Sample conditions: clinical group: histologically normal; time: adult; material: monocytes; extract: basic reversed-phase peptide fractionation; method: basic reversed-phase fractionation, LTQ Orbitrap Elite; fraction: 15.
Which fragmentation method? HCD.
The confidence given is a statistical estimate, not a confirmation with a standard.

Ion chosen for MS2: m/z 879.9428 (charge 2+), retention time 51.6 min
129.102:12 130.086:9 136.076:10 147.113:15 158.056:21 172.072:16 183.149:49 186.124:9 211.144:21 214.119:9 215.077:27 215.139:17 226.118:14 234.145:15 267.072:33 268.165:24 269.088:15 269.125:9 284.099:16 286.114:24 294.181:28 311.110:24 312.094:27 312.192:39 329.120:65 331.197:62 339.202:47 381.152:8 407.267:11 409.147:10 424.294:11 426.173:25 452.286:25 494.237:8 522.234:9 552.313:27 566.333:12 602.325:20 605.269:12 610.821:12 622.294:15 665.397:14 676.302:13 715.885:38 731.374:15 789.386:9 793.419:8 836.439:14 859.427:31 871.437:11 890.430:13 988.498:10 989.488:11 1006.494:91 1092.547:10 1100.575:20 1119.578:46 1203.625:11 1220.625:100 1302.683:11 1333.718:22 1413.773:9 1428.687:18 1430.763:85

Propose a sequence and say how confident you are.
(carb)-NGNPITIFQERDPSK
Confidence: firm, 99%

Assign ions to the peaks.
y1-18 129.102 | y1-17 130.086 | y1 147.113 | b1 158.056 | int(GN) 172.072 | int(PI-28) 183.149 | int(PI) 211.144 | b2 215.077 | int(IT) 215.139 | y2 234.145 | int(GNP) 269.125 | int(PIT-18) 294.181 | b3-18 311.110 | b3-17 312.094 | int(PIT) 312.192 | b3 329.120 | y3 331.197 | b4-17 409.147 | b4 426.173 | b5-17 522.234 | y5 602.325 | y10^2 610.821 | b6-18 622.294 | y12^2 715.885 | y6 731.374 | y7 859.427 | y8 1006.494 | y9 1119.578 | y10 1220.625 | y11 1333.718 | b12 1428.687 | y12 1430.763